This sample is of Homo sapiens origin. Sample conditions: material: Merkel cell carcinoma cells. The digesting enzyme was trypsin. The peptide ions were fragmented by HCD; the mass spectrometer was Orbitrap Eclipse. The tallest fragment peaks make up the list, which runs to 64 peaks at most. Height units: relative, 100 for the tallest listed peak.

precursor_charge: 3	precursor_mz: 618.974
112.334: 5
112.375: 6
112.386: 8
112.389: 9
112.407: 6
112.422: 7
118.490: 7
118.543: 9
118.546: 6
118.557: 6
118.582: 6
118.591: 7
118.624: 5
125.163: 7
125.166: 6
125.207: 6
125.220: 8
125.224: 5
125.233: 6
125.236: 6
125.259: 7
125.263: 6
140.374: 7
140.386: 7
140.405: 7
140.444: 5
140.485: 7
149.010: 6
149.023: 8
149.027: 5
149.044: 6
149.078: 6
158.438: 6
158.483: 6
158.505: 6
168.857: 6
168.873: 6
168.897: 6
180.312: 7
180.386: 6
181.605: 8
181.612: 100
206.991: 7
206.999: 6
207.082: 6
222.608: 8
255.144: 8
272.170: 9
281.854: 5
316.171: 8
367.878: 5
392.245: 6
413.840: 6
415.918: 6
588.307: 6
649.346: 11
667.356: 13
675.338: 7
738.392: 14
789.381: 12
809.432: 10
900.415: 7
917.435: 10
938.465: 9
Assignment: (+304.21)-STSSAAEQNSNTTPR 99%
Monoisotopic mass: 1853.9040 Da
Share of listed intensity explained: 22%
Backbone bonds with an ion: 9 of 14
Taxon: Homo sapiens
Observed mass: 1853.900 Da
Peptide ends: one end was not made by the enzyme
Assigned peaks:
255.14	y2-NH3
272.17	y2
392.25	b1
588.31	y5
649.35	b4-H2O
667.36	b4
675.34	y6
738.39	b5
789.38	y7
809.43	b6
900.42	y8-NH3
917.44	y8
938.47	b7